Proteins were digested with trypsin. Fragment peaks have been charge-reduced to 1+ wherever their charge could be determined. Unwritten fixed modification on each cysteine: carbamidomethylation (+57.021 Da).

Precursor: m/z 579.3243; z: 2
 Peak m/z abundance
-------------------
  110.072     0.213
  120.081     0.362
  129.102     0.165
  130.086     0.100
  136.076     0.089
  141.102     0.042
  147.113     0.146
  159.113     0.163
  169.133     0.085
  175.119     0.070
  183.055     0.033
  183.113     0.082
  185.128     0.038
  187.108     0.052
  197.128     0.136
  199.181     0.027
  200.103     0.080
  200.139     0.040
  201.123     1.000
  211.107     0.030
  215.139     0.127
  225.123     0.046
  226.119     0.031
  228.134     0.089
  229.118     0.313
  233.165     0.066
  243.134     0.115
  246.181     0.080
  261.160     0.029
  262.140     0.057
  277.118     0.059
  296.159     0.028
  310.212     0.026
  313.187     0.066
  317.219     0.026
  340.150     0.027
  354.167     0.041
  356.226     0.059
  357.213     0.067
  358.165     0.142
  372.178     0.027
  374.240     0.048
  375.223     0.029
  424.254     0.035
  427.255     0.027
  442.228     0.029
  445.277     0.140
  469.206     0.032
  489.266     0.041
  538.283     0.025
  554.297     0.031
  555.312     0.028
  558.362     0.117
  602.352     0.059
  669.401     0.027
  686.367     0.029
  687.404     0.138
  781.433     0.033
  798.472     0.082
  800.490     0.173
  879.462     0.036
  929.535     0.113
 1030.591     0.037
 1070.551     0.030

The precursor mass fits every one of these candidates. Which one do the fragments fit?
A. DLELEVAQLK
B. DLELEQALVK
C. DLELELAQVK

Chosen: C (DLELELAQVK).

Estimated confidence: 99%
Annotation: 201.123 a2, 229.118 b2, 800.490 y7, 129.102 y1-H2O, 147.113 y1, 358.165 b3, 445.277 y4, 687.404 y6, 215.139 LE-CO internal, 558.362 y5, 243.134 LE internal, 929.535 y8, 130.086 y1-NH3, 228.134 QV internal, 246.181 y2, 200.103 AQ internal, 357.213 y3-NH3, 313.187 LAQ internal, 374.240 y3, 225.123 LE-H2O internal, 354.167 ELE-H2O internal, 200.139 QV-CO internal, 185.128 LA internal, 211.107 b2-H2O, 442.228 ELAQ internal, 340.150 b3-H2O, 372.178 ELE internal, 427.255 LELA internal